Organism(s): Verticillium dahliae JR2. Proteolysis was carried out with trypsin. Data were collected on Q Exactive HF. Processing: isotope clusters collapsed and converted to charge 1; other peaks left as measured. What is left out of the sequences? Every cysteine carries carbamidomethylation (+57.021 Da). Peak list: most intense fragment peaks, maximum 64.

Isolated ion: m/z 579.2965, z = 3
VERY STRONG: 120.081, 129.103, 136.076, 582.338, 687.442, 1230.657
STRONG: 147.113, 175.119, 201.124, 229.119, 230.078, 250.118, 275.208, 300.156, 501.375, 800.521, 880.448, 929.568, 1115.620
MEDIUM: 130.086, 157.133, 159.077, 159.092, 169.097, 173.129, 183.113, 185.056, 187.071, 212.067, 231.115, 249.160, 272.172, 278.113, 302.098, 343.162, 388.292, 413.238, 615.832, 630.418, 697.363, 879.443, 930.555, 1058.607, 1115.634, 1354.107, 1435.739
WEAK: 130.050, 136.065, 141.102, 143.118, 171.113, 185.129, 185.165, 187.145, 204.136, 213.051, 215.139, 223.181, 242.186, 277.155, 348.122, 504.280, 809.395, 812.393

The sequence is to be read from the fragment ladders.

The precursor's neutral mass is 1734.868 Da, given m/z 579.2965 and charge 3+.

y-ion ladder, read starting at the C-terminus, from H2O plus a proton (19.018):
y1 147.113: +128.095 = K
y2 275.208: +128.095 = K
y3 388.292: +113.084 = L/I
y4 501.375: +113.083 = L/I
y5 630.418: +129.043 = E
y6 687.442: +57.024 = G
y7 800.521: +113.079 = L/I
y8 929.568: +129.047 = E
y9 1058.607: +129.039 = E
y10 1115.634: +57.027 = G
y11 1230.657: +115.023 = maybe D
Last y ion to MH+: 505.22 = an open gap

The b ladder begins at 1.007 (a proton) and is read from the N-terminus:
b2 229.119: +228.112 = a gap that may be D + L/I, or E + V, or M + P (this step gives no order)
b3 343.162: +114.043 = N

The complement of y 1230.657 lies 163.06 from b 343.162: Y

So far the sequence reads <228.112>NY<115.023>GEELGELLKK, with masses in place of the unread parts. L is written for L/I.

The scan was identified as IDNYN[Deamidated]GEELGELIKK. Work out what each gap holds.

228.112 Da is ID, whose residues add up to 228.111.
115.023 Da is N[Deamidated], whose residues add up to 115.027.
The whole peptide comes to 1734.868 Da, against 1734.868 measured.

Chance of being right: 99%
Peak annotations:
136.076 Y immonium
1230.657 y11
687.442 y6
129.103 y1-H2O
250.118 NY-CO internal
230.078 DN internal
275.208 y2
800.521 y7
229.119 b2
201.124 a2
147.113 y1
300.156 ELG internal
929.568 y8
501.375 y4
187.071 GE internal
343.162 b3
388.292 y3
130.086 y1-NH3
413.238 LGEL internal
615.832 y11^2+
302.098 N[Deamidated]GE internal
697.363 y12^2+
1115.634 y10
159.077 GE-CO internal
1058.607 y9
278.113 NY internal
630.418 y5
143.118 LG-CO internal
242.186 IK internal
171.113 LG internal